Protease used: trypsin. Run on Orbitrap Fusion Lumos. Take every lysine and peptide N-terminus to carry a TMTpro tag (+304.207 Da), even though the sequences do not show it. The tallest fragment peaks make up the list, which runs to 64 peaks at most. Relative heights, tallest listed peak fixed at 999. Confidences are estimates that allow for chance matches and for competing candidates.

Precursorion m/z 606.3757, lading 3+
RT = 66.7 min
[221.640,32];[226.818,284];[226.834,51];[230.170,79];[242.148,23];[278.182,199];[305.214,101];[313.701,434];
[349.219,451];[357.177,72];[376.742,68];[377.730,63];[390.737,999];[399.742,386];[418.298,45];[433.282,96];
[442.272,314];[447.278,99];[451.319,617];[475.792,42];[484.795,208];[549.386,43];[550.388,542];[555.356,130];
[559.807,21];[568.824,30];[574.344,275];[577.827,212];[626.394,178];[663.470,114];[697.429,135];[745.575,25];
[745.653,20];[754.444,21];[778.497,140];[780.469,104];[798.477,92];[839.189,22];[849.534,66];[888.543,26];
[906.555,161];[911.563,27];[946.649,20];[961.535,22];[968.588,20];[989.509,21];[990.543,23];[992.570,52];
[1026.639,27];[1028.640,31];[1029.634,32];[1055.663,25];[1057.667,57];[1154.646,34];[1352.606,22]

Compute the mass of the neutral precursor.
Subtract 1.00728 from the m/z and multiply the result by 3: 1816.105 Da.

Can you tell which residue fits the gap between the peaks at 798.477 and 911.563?
Gap: 113.086 | Match: leucine or isoleucine (L/I) | Residue mass: 113.084

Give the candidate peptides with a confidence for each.
HLAATIGADIVK
Est. probability: 99%

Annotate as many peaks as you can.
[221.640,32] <b1++>;[226.818,284] <?>;[226.834,51] <?>;[230.170,79] <?>;[242.148,23] <int IGA>;[278.182,199] <b2++>;[305.214,101] <cleaved tag>;[313.701,434] <b3++>;
[349.219,451] <b4++>;[357.177,72] <int IGAD>;[376.742,68] <?>;[377.730,63] <?>;[390.737,999] <b5-H2O++>;[399.742,386] <b5++>;[418.298,45] <?>;[433.282,96] <?>;
[442.272,314] <b1+>;[447.278,99] <b6-H2O++>;[451.319,617] <y1+>;[475.792,42] <b7-H2O++>;[484.795,208] <b7++>;[549.386,43] <?>;[550.388,542] <y2+>;[555.356,130] <b2+>;
[559.807,21] <?>;[568.824,30] <b9-H2O++>;[574.344,275] <?>;[577.827,212] <b9++>;[626.394,178] <b3+>;[663.470,114] <y3+>;[697.429,135] <b4+>;[745.575,25] <?>;
[745.653,20] <?>;[754.444,21] <?>;[778.497,140] <y4+>;[780.469,104] <b5-H2O+>;[798.477,92] <b5+>;[839.189,22] <?>;[849.534,66] <y5+>;[888.543,26] <y6-H2O+>;
[906.555,161] <y6+>;[911.563,27] <b6+>;[946.649,20] <?>;[961.535,22] <?>;[968.588,20] <b7+>;[989.509,21] <?>;[990.543,23] <?>;[992.570,52] <?>;
[1026.639,27] <?>;[1028.640,31] <?>;[1029.634,32] <?>;[1055.663,25] <?>;[1057.667,57] <?>;[1154.646,34] <b9+>;[1352.606,22] <?>

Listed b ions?
b1, b2, b3, b4, b5, b6, b7 and b9.

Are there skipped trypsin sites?
No missed cleavages.

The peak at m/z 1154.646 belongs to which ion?
That peak, m/z 1154.646, is b9+: the first 9 residues (HLAATIGAD), charge 1+.